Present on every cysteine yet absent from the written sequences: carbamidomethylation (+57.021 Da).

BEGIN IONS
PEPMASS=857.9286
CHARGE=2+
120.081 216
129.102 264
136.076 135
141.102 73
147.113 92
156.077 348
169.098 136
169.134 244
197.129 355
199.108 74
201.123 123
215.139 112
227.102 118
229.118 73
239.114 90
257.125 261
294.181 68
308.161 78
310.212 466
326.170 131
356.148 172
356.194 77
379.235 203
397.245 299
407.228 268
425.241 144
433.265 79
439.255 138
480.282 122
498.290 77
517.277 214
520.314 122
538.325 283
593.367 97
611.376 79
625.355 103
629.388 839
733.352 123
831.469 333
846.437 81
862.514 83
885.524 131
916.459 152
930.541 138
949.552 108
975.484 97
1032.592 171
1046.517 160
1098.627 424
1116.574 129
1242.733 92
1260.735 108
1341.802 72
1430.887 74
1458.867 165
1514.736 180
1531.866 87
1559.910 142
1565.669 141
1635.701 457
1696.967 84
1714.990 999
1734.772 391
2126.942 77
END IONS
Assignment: ISPEELAELSEPSWK
Conf.: 90%
Lower-ranked matches: -
Elemental formula: C77H119N17O27
Theoretical neutral mass: 1713.8461 Da
Source protein: Calponin-homology (CH) domain-containing protein (NEMVEDRAFT_v1g211305, A7SF38)
Protein positions: 2610-2624
Organism: Nematostella vectensis
Precursor neutral mass: 1713.843 Da
Order not shown by the fragments: I1-S2, P3-L6, S10-E11, P12-W14
What each peak is: 129.102 [y1-H2O], 147.113 [y1], 201.123 [b2], 517.277 [y4], 733.352 [y6], 846.437 [y7], 975.484 [y8], 1046.517 [y9], 1514.736 [y13]

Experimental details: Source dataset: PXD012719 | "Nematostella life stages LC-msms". Species of origin: Nematostella vectensis. The digestion used trypsin. Data acquired on Q Exactive. Multiply charged fragments may be listed at their singly charged m/z, since the data were charge-deconvoluted.